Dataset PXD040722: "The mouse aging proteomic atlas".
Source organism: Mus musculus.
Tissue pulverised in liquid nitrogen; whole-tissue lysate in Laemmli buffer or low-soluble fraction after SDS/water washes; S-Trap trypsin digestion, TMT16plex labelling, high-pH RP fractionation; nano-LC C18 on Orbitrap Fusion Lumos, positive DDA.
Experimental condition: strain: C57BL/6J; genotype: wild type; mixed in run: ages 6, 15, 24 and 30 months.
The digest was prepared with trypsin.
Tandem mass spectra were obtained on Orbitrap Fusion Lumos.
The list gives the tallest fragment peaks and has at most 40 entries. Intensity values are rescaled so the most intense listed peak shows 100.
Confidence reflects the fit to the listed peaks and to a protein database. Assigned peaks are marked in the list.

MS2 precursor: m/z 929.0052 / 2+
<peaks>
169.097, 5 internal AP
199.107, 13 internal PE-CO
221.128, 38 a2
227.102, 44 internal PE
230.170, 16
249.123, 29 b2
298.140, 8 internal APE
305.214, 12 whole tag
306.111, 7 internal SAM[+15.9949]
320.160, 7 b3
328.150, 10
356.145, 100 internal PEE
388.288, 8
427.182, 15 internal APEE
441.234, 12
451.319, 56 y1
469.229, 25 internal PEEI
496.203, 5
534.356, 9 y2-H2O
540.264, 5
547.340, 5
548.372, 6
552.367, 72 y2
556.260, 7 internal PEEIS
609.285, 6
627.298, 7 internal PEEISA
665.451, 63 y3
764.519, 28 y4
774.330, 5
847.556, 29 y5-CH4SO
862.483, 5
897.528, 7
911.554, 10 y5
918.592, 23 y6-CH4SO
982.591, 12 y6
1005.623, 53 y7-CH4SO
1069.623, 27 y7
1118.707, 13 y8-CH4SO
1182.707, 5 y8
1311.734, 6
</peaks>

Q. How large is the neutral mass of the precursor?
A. With 1.00728 as the proton mass, (m/z − 1.00728) × 2 = 1855.996 Da.

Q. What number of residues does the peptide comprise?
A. Number of residues: 14.

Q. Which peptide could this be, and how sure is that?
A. TFAPEEISAM[+15.9949]VLTK[+304.2071]
Certainty: firm